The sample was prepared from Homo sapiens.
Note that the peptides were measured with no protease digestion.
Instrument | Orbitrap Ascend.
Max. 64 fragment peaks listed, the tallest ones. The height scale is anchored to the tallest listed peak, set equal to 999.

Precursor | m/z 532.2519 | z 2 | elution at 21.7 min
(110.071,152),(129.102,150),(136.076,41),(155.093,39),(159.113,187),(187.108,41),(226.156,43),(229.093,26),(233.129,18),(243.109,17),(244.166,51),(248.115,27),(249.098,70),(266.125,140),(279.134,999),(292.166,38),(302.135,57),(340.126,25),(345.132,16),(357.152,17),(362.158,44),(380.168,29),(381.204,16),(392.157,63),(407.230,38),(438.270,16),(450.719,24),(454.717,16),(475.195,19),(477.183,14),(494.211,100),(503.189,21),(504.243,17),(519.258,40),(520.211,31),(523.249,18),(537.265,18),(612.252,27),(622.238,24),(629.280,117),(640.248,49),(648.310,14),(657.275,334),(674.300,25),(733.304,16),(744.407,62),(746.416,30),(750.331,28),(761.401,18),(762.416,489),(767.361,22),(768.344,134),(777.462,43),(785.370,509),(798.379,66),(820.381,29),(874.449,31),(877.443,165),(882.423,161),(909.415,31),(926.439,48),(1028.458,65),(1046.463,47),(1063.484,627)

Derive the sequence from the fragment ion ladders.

The precursor is at m/z 532.2519, its charge is 2+, and its neutral mass is 1062.489 Da.

Reading from the C-terminal end, the y series starts at water plus a proton (19.018):
y2 279.134: +260.116 = a gap consistent with L/I + M(+15.99), or P + Y
y3 407.230: +128.096 = K
y(n) 798.379: +391.149 = residues left unassigned
y(n) 926.439: +128.060 = Q
Last y -> MH+ (whole peptide): 137.06 = H

b series | from N-terminus | start H+ (1.007):
b2 266.125: +265.118 = a gap consistent with H + Q
b3 380.168: +114.043 = N
b4 494.211: +114.043 = N
b5 657.275: +163.064 = Y
b6 785.370: +128.095 = K
b7 882.423: +97.053 = P
Beyond the last b ion, up to the whole peptide (MH+, less water): 163.06 = Y

The assignment is HQNNYKPY, and calculation gives its mass as 1062.488 Da.

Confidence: secure, 99%
Identified fragments: 110.071: imm(H), 136.076: imm(Y), 226.156: int(KP), 229.093: int(NN), 243.109: int(QN), 248.115: b2-H2O, 249.098: b2-NH3, 266.125: b2, 279.134: y2, 292.166: int(YK), 357.152: int(QNN), 362.158: b3-H2O, 380.168: b3, 392.157: int(NNY), 407.230: y3, 477.183: b4-NH3, 494.211: b4, 523.249: precursor-H2O 2+, 629.280: a5, 640.248: b5-NH3, 657.275: b5, 767.361: b6-H2O, 768.344: b6-NH3, 785.370: b6, 798.379: y6, 882.423: b7, 909.415: y7-NH3, 926.439: y7